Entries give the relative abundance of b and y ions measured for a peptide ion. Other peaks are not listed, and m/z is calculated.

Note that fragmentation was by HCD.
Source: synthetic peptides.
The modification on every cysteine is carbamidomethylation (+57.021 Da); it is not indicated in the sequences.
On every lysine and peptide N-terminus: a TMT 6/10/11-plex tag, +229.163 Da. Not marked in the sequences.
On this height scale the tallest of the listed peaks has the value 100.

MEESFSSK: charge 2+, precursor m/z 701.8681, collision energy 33
361.211 : 92 <b1>
376.276 : 68 <y1>
463.308 : 62 <y2>
490.253 : 89 <b2>
550.340 : 78 <y3>
619.296 : 100 <b3>
697.408 : 58 <y4>
706.328 : 59 <b4>
784.440 : 92 <y5>
853.396 : 65 <b5>
913.483 : 80 <y6>
940.428 : 38 <b6>
1027.460 : 16 <b7>
1042.525 : 88 <y7>

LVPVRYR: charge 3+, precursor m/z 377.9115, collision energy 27
175.119 : 23 <y1>
247.645 : 2 <y3^2>
297.180 : 1 <y4^2>
338.182 : 20 <y2>
343.254 : 56 <b1>
345.706 : 19 <y5^2>
395.240 : 22 <y6^2>
397.776 : 35 <b5^2>
442.323 : 100 <b2>
479.308 : 6 <b6^2>
494.283 : 3 <y3>
593.352 : 1 <y4>
638.444 : 2 <b4>
690.405 : 7 <y5>

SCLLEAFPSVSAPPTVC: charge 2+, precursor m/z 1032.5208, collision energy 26
179.048 : 2 <y1>
476.217 : 3 <y4>
573.270 : 100 <y5>
644.307 : 5 <y6>
703.401 : 2 <b4>
731.339 : 2 <y7>
832.444 : 6 <b5>
903.481 : 13 <b6>
1014.492 : 5 <y10>
1050.549 : 28 <b7>
1234.634 : 2 <b9>
1333.702 : 4 <b10>
1420.734 : 5 <b11>
1491.771 : 13 <b12>

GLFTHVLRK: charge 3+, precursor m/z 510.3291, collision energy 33
287.192 : 9 <b1>
323.234 : 8 <y3^2>
372.768 : 9 <y4^2>
376.276 : 100 <y1>
393.229 : 93 <b5^2>
400.276 : 12 <b2>
441.298 : 17 <y5^2>
442.763 : 39 <b6^2>
491.822 : 7 <y6^2>
499.305 : 15 <b7^2>
547.344 : 14 <b3>
565.356 : 19 <y7^2>
577.356 : 24 <b8^2>
621.898 : 11 <y8^2>
645.461 : 5 <y3>
648.392 : 52 <b4>
785.451 : 14 <b5>

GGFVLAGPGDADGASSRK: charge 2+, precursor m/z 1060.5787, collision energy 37
287.192 : 6 <b1>
376.276 : 66 <y1>
491.282 : 37 <b3>
590.350 : 54 <b4>
703.434 : 46 <b5>
774.471 : 36 <b6>
831.493 : 16 <b7>
834.500 : 100 <y6>
888.976 : 5 <y16^2>
917.486 : 15 <y17^2>
949.526 : 17 <y7>
1020.564 : 43 <y8>
1100.594 : 23 <b10>
1286.658 : 19 <b12>
1346.686 : 15 <y12>
1417.723 : 9 <y13>
1530.807 : 9 <y14>

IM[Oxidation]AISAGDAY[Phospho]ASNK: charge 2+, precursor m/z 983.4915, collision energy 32
343.254 : 100 <b1>
376.276 : 71 <y1>
561.327 : 48 <b3>
577.351 : 40 <y3>
648.388 : 33 <y4>
674.411 : 64 <b4>
761.443 : 20 <b5>
832.480 : 19 <b6>
889.501 : 8 <b7>
891.417 : 14 <y5>
962.455 : 93 <y6>
1004.528 : 40 <b8>
1075.566 : 7 <b9>
1077.482 : 14 <y7>
1134.503 : 37 <y8>
1205.540 : 27 <y9>
1292.572 : 58 <y10>
1318.595 : 5 <b10>
1389.632 : 5 <b11>
1405.656 : 19 <y11>
1476.693 : 17 <y12>
1590.707 : 5 <b13>
1623.729 : 8 <y13>

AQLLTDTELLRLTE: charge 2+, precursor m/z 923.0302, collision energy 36
301.207 : 87 <b1>
429.266 : 100 <b2>
518.293 : 11 <y4>
542.350 : 62 <b3>
631.377 : 11 <y5>
655.434 : 45 <b4>
744.461 : 18 <y6>
756.482 : 11 <b5>
871.509 : 34 <b6>
873.504 : 20 <y7>
974.552 : 40 <y8>
1089.579 : 6 <y9>
1101.599 : 22 <b8>
1190.626 : 15 <y10>
1214.683 : 14 <b9>
1303.710 : 13 <y11>
1327.767 : 5 <b10>

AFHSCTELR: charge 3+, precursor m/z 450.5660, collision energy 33
175.119 : 30 <y1>
288.203 : 41 <y2>
293.171 : 41 <b3^2>
301.207 : 25 <b1>
336.687 : 23 <b4^2>
339.666 : 4 <y5^2>
416.702 : 5 <b5^2>
417.246 : 9 <y3>
448.276 : 100 <b2>
451.711 : 4 <y7^2>
467.226 : 3 <b6^2>
518.293 : 35 <y4>
525.245 : 2 <y8^2>
531.747 : 9 <b7^2>
585.335 : 17 <b3>
588.289 : 4 <b8^2>
672.367 : 4 <b4>
678.324 : 32 <y5>
765.356 : 54 <y6>

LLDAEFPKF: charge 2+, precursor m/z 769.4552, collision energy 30
343.254 : 56 <b1>
456.338 : 31 <b2>
523.344 : 3 <y2>
571.365 : 100 <b3>
620.397 : 77 <y3>
642.402 : 16 <b4>
686.916 : 45 <b8^2>
767.465 : 41 <y4>
771.445 : 49 <b5>
896.508 : 11 <y5>
918.513 : 36 <b6>
967.545 : 53 <y6>
1015.566 : 1 <b7>
1082.572 : 19 <y7>
1195.656 : 21 <y8>

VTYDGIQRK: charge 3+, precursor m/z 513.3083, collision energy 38
329.239 : 11 <b1>
330.721 : 1 <y3^2>
376.276 : 18 <y1>
387.263 : 1 <y4^2>
415.774 : 100 <y5^2>
430.286 : 8 <b2>
554.819 : 3 <y7^2>
581.825 : 2 <b8^2>
593.350 : 5 <b3>
605.343 : 12 <y8^2>
708.377 : 34 <b4>
765.398 : 21 <b5>
830.541 : 1 <y5>
878.482 : 4 <b6>

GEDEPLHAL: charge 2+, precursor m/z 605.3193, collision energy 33
203.139 : 2 <y2>
340.198 : 32 <y3>
416.234 : 2 <b2>
453.282 : 1 <y4>
504.253 : 91 <b7^2>
531.261 : 25 <b3>
539.772 : 35 <b8^2>
550.335 : 5 <y5>
660.304 : 34 <b4>
679.377 : 2 <y6>
757.357 : 10 <b5>
870.441 : 100 <b6>

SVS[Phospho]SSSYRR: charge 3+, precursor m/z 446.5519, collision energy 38
166.114 : 2 <y2^2>
175.119 : 100 <y1>
247.645 : 11 <y3^2>
291.161 : 7 <y4^2>
317.202 : 28 <b1>
331.220 : 4 <y2>
334.677 : 9 <y5^2>
378.193 : 8 <y6^2>
416.271 : 23 <b2>
581.315 : 7 <y4>
668.347 : 3 <y5>